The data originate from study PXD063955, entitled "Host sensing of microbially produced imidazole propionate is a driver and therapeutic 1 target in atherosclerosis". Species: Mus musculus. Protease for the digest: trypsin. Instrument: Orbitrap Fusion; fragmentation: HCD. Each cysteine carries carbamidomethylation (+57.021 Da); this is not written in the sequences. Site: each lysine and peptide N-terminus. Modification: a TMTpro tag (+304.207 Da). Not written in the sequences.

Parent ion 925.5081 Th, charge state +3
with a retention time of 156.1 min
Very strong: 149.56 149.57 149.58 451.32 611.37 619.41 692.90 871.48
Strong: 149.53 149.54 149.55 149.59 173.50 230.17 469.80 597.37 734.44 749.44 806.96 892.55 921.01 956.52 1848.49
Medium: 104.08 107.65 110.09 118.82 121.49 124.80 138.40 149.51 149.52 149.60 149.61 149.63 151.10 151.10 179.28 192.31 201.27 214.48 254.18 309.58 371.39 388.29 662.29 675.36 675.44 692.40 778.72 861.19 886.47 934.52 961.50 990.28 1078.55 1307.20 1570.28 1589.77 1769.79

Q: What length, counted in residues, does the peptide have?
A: Its length is 16 residues.

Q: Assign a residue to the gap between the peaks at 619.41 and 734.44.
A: Difference 115.03, in line with aspartate (D) (residue mass 115.03).

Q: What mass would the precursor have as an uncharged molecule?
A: Result 2773.502 Da; calc: (m/z − 1.00728) × 3.

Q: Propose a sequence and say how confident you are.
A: SKNPWYIDEVAEDPAK (0.99)

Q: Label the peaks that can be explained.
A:
  451.32 y(1)
  469.80 b(3)++
  611.37 b(5)++
  619.41 y(3)
  692.90 b(6)++
  734.44 y(4)
  749.44 b(7)++
  806.96 b(8)++
  871.48 b(9)++
  921.01 b(10)++
  934.52 y(6)
  956.52 b(11)++

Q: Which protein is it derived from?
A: Ubiquitin carboxyl-terminal hydrolase CYLD (Cyld, Q80TQ2), residues 367 to 382.

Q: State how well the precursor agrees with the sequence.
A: Referenced to the computed m/z of 925.5109, the error is -3.0 ppm.